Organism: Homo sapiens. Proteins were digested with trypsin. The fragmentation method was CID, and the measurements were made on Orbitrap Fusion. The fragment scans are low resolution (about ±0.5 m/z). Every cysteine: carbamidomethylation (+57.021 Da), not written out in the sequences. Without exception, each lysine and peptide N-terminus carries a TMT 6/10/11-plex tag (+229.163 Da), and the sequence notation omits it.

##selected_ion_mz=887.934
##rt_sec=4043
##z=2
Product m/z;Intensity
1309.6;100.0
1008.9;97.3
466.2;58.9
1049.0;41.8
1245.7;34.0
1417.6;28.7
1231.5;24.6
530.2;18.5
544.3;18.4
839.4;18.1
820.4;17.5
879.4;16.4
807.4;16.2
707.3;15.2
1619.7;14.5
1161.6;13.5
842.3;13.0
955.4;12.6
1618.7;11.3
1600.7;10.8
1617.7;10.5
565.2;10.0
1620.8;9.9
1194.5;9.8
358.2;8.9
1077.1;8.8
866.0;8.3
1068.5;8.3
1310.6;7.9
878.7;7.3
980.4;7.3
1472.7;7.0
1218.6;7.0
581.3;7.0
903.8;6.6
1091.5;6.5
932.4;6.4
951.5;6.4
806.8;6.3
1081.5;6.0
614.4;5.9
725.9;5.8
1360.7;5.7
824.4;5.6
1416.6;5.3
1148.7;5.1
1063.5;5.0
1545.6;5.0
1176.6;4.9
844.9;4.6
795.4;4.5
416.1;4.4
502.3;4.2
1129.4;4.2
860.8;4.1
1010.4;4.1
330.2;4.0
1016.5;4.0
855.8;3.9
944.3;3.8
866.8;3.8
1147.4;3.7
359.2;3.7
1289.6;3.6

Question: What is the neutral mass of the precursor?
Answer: Taking the proton mass 1.00728 off the m/z and then multiplying by 2 gives 1773.853 Da.

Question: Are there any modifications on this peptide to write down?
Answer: None to report.

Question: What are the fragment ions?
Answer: y3 at 466.2 | y4 at 581.3 | y6 at 795.4 | y7 at 955.4 | y8 at 1068.5 | y9 at 1231.5 | y10 at 1360.7 | y11 at 1417.6 | b1 at 358.2 | b3 at 544.3 | b4 at 707.3 | b5 at 820.4 | b6 at 980.4 | b7 at 1081.5 | b8 at 1194.5 | b9 at 1309.6 | b10 at 1472.7 | b11 at 1600.7 | b7-H2O at 1063.5 | b8-H2O at 1176.6 | a1 at 330.2 | b9 13C at 1310.6

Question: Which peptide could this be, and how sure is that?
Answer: QGEYICTLDYQR (99%)